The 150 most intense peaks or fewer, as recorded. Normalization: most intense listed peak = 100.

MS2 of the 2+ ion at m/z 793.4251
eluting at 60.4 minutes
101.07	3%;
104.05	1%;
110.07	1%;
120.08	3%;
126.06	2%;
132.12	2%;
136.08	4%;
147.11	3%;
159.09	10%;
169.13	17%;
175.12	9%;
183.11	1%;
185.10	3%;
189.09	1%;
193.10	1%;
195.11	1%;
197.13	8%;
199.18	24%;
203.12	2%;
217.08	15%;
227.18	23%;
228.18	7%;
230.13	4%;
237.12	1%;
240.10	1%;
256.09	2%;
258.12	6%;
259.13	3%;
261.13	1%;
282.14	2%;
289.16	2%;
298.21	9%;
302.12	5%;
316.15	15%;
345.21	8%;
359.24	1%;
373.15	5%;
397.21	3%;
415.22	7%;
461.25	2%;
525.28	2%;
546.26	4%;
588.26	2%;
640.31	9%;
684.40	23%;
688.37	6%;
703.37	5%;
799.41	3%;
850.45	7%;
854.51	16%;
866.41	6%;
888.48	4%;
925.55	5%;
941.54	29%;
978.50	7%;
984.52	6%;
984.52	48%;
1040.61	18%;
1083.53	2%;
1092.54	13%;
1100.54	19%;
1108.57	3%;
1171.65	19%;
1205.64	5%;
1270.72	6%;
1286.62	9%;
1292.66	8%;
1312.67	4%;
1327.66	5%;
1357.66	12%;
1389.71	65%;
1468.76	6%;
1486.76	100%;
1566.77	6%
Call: VPPSINQFTQALDR
Probability correct: 0.90
Mods: none
Elemental formula: C70H112N20O22
Calculated monoisotopic mass: 1584.8260 Da
Matched intensity: 35%
Bonds covered: 10 of 13
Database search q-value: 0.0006
Measured neutral mass: 1584.836 Da
Order not shown by the fragments: Q10-D13
Ions assigned: 101.07 imm. Q | 120.08 imm. F | 175.12 y1 | 197.13 b2 | 282.14 internal PPS | 703.37 y6 | 850.45 y7 | 978.50 y8 | 984.52 b9 | 1092.54 y9 | 1205.64 y10 | 1292.66 y11 | 1389.71 y12 | 1468.76 y13-H2O | 1486.76 y13

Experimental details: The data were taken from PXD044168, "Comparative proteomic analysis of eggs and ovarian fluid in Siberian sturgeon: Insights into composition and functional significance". In terms of species, the sample is from Acipenser baerii. Protein digestion was performed with trypsin. Spectrometer: Orbitrap Exploris 480.